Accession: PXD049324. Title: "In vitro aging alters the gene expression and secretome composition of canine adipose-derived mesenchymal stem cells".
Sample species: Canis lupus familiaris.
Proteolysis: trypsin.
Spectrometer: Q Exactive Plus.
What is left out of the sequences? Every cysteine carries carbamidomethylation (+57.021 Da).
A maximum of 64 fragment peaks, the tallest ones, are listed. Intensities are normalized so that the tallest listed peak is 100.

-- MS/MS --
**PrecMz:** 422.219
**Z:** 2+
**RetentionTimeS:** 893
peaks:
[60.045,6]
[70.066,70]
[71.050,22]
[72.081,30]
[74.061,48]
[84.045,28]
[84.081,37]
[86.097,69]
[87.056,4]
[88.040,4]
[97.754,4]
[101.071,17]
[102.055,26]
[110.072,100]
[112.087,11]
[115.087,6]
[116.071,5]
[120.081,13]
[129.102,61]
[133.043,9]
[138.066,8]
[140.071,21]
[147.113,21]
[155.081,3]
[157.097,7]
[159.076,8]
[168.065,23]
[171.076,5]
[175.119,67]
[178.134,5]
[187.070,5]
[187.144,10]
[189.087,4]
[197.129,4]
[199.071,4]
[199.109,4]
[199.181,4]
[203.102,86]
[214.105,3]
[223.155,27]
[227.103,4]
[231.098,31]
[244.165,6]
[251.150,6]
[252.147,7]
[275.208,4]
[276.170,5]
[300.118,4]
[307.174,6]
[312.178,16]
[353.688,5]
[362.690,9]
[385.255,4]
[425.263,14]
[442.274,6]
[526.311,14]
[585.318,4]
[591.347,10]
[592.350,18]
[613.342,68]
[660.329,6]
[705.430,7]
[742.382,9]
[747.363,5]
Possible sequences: {"TESTIHR": 0.99}
PTMs: none
Chemical formula: C34H58N12O13
Share of listed intensity explained: 56%
Bonds covered: 6 of 6
Neutral mass: 842.423 Da
Fragment matches: 60.045 [imm(S)]; 74.061 [a1]; 84.045 [imm(E-H2O)]; 86.097 [imm(L/I)]; 102.055 [imm(E)]; 110.072 [imm(H)]; 112.087 [imm(R-NH3)]; 171.076 [internal ST-H2O]; 175.119 [y1]; 189.087 [internal ST]; 203.102 [a2]; 223.155 [internal IH-CO]; 231.098 [b2]; 251.150 [internal IH]; 300.118 [b3-H2O]; 307.174 [y5 2+]; 312.178 [y2]; 362.690 [y6-H2O 2+]; 425.263 [y3]; 526.311 [y4]; 613.342 [y5]; 742.382 [y6]